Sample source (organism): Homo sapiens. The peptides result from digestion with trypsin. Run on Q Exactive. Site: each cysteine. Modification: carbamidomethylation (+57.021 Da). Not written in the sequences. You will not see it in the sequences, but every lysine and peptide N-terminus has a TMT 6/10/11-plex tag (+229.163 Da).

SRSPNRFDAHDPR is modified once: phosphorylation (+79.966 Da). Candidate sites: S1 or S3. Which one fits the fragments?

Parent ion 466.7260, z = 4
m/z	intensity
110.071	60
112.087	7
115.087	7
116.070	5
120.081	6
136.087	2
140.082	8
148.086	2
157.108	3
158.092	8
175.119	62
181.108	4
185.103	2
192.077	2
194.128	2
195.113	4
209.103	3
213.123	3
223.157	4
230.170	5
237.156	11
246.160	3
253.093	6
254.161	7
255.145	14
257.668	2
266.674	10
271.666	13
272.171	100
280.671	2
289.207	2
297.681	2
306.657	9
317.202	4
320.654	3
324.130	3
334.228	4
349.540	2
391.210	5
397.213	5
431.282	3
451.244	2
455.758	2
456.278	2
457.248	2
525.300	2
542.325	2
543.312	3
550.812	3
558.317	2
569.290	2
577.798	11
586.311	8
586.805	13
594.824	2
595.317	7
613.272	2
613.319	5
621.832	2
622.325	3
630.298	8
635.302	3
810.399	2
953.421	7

The modification resides on S3; written in full, SRS(+79.97)PNRFDAHDPR. The signal assigned to b2(2+) at 237.156 and b1 at 317.202 is compatible with S3 and not with S1.

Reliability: 0.99
Peaks accounted for:
m/z 110.071: immonium H
m/z 112.087: immonium R-NH3
m/z 120.081: immonium F
m/z 157.108: y1-H2O
m/z 158.092: y1-NH3
m/z 175.119: y1
m/z 181.108: internal-AH-CO
m/z 209.103: internal-AH
m/z 230.170: intact tag
m/z 237.156: b2(2+)
m/z 253.093: internal-HD
m/z 254.161: y2-H2O
m/z 255.145: y2-NH3
m/z 271.666: b3-H3PO4(2+)
m/z 272.171: y2
m/z 289.207: a1
m/z 317.202: b1
m/z 320.654: b3(2+)
m/z 324.130: internal-DAH
m/z 456.278: b2-NH3
m/z 542.325: b3-H3PO4
m/z 586.311: b8-H3PO4(2+)
m/z 621.832: b9-H3PO4(2+)
m/z 630.298: internal-PNRFD
m/z 635.302: b8(2+)